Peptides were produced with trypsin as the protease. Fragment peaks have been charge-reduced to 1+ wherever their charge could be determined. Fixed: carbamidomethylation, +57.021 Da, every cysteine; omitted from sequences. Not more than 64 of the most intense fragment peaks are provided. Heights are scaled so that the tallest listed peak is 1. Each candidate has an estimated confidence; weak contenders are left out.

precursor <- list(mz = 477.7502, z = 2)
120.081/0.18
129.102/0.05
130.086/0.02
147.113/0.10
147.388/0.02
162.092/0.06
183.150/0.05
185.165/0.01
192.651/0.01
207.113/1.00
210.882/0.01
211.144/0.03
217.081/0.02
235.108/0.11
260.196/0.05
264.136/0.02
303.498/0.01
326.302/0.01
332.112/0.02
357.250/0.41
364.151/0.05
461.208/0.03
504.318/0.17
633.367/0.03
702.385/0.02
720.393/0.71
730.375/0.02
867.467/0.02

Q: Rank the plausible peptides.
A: SFSEFPLK
P(correct): 99%

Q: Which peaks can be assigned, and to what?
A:
120.081 → imm. F
129.102 → y1-H2O
130.086 → y1-NH3
147.113 → y1
183.150 → internal-PL-CO
207.113 → a2
211.144 → internal-PL
217.081 → internal-SE
235.108 → b2
260.196 → y2
357.250 → y3
364.151 → internal-FSE
504.318 → y4
633.367 → y5
702.385 → y6-H2O
720.393 → y6
867.467 → y7

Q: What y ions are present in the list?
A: y1, y2, y3, y4, y5, y6 and y7.

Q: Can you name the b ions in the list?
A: b2.